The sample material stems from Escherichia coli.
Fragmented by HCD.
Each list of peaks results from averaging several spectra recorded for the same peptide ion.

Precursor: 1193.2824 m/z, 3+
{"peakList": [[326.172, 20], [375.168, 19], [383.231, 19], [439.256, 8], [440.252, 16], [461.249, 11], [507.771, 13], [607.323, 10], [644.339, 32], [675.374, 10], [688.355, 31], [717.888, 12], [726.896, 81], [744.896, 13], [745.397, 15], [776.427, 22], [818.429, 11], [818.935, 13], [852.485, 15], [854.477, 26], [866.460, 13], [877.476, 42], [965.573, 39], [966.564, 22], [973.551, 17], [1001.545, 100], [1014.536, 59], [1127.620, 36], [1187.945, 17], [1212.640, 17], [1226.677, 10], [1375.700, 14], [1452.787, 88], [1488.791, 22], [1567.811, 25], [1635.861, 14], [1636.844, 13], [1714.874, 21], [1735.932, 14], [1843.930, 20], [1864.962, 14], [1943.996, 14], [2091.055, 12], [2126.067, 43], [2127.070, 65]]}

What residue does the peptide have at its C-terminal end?
R, that is, arginine.

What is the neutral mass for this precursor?
With 1.00728 as the proton mass, (m/z − 1.00728) × 3 = 3576.825 Da.

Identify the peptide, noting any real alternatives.
RTAVSEPLFPNYLFVEFDPEVIHTTTINATR
Match probability: 0.99

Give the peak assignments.
326.17 [internal PEV], 375.17 [internal PNY], 439.26 [internal PEVI], 461.25 [y4], 507.77 [y9++], 644.34 [b6], 675.37 [y6], 688.36 [b12++], 717.89 [y13-H2O++], 726.90 [y13++], 744.90 [b13++], 745.40 [b13++ 13C], 776.43 [y7], 818.43 [b14++], 818.94 [b14++ 13C], 854.48 [b8], 877.48 [y8], 973.55 [a9], 1001.55 [b9], 1014.54 [y9], 1127.62 [y10], 1212.64 [b11], 1226.68 [y11], 1375.70 [b12], 1452.79 [y13], 1488.79 [b13], 1567.81 [y14], 1635.86 [b14], 1636.84 [b14 13C], 1714.87 [y15], 1843.93 [y16], 2126.07 [b18], 2127.07 [b18 13C]

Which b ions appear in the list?
b6, b8, b9, b11, b12, b13, b14 and b18.

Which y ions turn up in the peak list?
y4, y6, y7, y8, y9, y10, y11, y13, y14, y15 and y16.